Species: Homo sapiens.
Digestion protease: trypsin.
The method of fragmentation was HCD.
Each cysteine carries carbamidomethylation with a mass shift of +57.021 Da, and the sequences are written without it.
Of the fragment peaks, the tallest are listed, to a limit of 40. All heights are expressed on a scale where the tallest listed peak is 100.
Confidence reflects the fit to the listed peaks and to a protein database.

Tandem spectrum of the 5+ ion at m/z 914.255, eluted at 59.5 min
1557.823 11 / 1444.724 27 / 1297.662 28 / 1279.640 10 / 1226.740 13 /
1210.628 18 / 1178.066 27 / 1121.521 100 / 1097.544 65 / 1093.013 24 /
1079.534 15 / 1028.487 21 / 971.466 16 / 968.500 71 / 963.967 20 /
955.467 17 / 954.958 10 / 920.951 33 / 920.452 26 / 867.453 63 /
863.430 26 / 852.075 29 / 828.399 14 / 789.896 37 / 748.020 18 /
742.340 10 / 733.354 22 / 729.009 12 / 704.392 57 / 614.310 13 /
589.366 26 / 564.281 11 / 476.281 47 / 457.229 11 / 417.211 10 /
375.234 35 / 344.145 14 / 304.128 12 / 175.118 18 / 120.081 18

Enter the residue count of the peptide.
A total of 40 residues.

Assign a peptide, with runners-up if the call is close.
KVADHIGSEHYEVLFNSEEGIQALDEVIFSLETYDITTVR
ID confidence: 0.99

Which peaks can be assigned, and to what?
{"b20 2+": 1121.521, "y8": 968.500, "y9": 1097.544, "y7": 867.453, "y6": 704.392, "y4": 476.281, "b14 2+": 789.896, "y3": 375.234, "b16 2+ iso1": 920.951, "b23 3+": 852.075, "y11": 1297.662, "b21 2+": 1178.066, "y12": 1444.724, "b16 2+": 920.452, "y5": 589.366, "b15 2+": 863.430, "b19 2+": 1093.013, "b13 2+": 733.354, "b18 2+": 1028.487, "b17 2+": 963.967, "b20 3+": 748.020, "y10": 1210.628, "imm. F": 120.081, "y1": 175.118, "b17-H2O 2+ iso1": 955.467, "y9-H2O": 1079.534, "internal DEV": 344.145, "b22 3+": 828.399, "b19 3+": 729.009, "y13": 1557.823, "internal LDEV": 457.229, "b17-H2O 2+": 954.958, "y11-H2O": 1279.640}

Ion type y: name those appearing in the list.
y1, y3, y4, y5, y6, y7, y8, y9, y10, y11, y12 and y13.

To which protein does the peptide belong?
Asparagine synthetase [glutamine-hydrolyzing] (ASNS, P08243), residues 301 to 340.

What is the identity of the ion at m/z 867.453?
At m/z 867.453: y7, corresponding to the last 7 residues (YDITTVR), charge 1+.